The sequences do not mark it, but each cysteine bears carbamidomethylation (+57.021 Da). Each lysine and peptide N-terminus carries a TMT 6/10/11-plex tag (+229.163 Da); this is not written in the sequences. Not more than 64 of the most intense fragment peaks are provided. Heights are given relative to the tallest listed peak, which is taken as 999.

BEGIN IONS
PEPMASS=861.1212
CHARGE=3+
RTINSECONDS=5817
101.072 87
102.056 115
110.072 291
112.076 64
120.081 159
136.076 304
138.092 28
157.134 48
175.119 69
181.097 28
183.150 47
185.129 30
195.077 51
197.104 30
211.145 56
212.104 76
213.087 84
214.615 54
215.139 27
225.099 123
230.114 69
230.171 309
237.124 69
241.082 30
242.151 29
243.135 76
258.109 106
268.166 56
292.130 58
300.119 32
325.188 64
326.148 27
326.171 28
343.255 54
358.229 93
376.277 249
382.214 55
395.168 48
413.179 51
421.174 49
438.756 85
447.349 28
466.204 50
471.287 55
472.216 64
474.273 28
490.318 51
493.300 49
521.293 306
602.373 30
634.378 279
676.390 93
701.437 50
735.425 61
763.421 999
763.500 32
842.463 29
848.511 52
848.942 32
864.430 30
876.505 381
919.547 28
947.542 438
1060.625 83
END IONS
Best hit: GAYIELALQTYQEIVTSHSAAS
Posterior probability: 90%
Mods: only the fixed ones
Monoisotopic mass: 2580.3274 Da
Explained intensity: 70%
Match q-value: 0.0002
Taxon: Mus musculus
Peak annotations:
mz,ion
101.072,imm Q
102.056,imm E
110.072,imm H
136.076,imm Y
157.134,internal-LA-28
185.129,internal-LA
197.104,internal-SH-28
215.139,internal-IE-28
225.099,internal-SH
230.114,y3-18
230.171,tag ion
242.151,internal-LQ
243.135,internal-IE
258.109,internal-QE
292.130,internal-YQ
326.148,internal-TSH
358.229,b2
413.179,internal-TSHS
421.174,internal-YQE
472.216,y5
493.300,a3
521.293,b3
634.378,b4
735.425,a5
763.421,b5
848.511,a6
876.505,b6
919.547,a7
947.542,b7
1060.625,b8

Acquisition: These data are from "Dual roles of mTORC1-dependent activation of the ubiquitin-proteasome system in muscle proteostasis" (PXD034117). Sample origin: Mus musculus. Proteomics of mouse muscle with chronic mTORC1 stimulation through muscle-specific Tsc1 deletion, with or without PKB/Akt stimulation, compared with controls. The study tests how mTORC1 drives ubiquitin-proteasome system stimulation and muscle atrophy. Sample details: material: skeletal muscle. Digestion enzyme: trypsin. The mass spectrometer was Q Exactive HF.